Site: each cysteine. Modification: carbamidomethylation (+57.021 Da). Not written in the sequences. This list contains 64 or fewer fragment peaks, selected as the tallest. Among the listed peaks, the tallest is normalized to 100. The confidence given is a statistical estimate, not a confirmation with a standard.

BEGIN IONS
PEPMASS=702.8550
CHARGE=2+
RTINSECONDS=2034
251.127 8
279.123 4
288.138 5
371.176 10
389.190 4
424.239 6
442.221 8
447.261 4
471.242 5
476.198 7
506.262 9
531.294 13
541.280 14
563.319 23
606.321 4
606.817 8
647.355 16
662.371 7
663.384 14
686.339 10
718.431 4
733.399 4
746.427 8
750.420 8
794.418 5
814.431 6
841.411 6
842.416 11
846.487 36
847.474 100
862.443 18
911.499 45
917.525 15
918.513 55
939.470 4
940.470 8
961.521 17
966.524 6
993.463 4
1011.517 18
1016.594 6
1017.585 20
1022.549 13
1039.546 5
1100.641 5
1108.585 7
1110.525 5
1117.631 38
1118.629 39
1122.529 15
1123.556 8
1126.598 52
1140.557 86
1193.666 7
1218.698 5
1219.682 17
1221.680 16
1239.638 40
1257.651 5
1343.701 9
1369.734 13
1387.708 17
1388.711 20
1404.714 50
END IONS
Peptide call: FMSQPLHVAEVF
Chance of being right: 99%
Explained intensity: 39%; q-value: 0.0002; Measured neutral mass: 1403.695 Da; Cleavage: one end was not made by the enzyme; Order taken from the database: L6-H7
Marked peaks:
- a2, 251.127
- b2, 279.123
- b4-18, 476.198
- b9^2+, 506.262
- int(PLHVAE), 647.355
- b6-18, 686.339
- y7, 814.431
- b7, 841.411
- y8, 911.499
- b8, 940.470
- b9, 1011.517
- y9-17, 1022.549
- y9, 1039.546
- y10-18, 1108.585
- b10-18, 1122.529
- y10, 1126.598
- b10, 1140.557
- b11, 1239.638
- y11, 1257.651
- prec, 1404.714

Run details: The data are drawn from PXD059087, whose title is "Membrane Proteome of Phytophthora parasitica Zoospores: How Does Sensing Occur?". Sample species: Phytophthora nicotianae. Flagella and cell bodies separated, membrane proteins enriched (Mem-PER kit), SDS-PAGE gel bands trypsin-digested, C18 desalted; nanoElute C18 Aurora column, timsTOF Pro, positive DDA-PASEF, PEAKS label-free quantification. Conditions of this sample: material: zoospore flagella membrane fraction; time: zoospore stage; medium: V8 liquid medium, then 2% water agar for 7 days, zoospores released in water; extract: membrane-enriched (Mem-PER), SDS-PAGE gel band in-gel tryptic digest. For digestion, trypsin was used. Recorded on timsTOF Pro.